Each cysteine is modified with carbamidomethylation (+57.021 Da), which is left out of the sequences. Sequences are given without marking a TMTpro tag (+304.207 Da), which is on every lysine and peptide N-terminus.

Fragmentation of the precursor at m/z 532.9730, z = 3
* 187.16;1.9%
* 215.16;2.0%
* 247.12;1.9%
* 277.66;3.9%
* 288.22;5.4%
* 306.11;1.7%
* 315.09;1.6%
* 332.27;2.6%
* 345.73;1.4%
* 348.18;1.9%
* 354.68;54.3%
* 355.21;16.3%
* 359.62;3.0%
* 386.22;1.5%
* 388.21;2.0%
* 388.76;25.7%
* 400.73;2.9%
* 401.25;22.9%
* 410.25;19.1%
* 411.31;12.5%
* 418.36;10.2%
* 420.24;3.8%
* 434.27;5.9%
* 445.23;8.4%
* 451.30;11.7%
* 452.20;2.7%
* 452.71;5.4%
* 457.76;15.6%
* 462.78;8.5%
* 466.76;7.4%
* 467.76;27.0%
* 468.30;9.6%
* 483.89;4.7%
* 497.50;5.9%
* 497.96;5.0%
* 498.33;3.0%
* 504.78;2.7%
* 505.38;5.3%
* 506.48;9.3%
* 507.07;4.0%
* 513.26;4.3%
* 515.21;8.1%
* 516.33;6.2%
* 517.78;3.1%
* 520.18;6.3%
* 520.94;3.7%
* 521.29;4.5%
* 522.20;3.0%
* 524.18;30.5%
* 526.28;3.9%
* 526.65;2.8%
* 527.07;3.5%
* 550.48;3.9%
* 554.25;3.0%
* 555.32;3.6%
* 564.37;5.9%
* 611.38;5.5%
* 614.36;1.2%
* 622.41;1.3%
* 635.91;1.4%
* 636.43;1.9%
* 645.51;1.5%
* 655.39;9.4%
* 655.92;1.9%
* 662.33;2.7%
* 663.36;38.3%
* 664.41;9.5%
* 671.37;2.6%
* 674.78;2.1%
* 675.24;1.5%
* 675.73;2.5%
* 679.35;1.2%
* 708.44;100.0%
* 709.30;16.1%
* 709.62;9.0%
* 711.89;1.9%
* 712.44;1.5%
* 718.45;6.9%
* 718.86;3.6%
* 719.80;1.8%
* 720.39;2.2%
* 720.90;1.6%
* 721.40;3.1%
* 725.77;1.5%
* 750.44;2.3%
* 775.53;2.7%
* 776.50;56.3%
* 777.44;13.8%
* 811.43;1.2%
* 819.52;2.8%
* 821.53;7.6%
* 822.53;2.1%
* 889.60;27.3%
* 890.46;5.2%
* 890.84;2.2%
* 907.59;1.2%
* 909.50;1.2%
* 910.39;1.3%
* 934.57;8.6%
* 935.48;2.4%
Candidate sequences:
1. SDGVLLPGHELR, 99%
Modifications: only the fixed ones
Calculated monoisotopic mass: 1595.8956 Da
Explained intensity: 53%
Bond coverage: 7 of 11
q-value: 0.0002
Protein: Methylated-DNA-[protein]-cysteine S-methyltransferase DNA binding domain-containing protein (KY5_5301, A0A291QF29)
Annotation:
y6: 708.44
b5: 776.50
y6²⁺: 354.68
b4: 663.36
b6: 889.60
y8²⁺: 467.76
b5²⁺: 388.76
y6 isotope: 709.30
b5 isotope: 777.44
b4 isotope: 664.41
b10²⁺: 655.39
y8: 934.57
b6²⁺: 445.23
y7: 821.53
b3: 564.37
y5: 611.38
y2: 288.22
b6 isotope: 890.46
y4: 554.25
y8 isotope: 935.48
y7 isotope: 822.53

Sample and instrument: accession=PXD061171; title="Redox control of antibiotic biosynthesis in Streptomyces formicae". Material from Streptomyces formicae was analysed. Conditions of this sample: material: whole-cell biomass; medium: SFM agar; time: 5 days growth. Peptides were produced with trypsin as the protease. Instrument: Orbitrap Eclipse; fragmentation: CID. The fragment scans are low resolution (about ±0.5 m/z).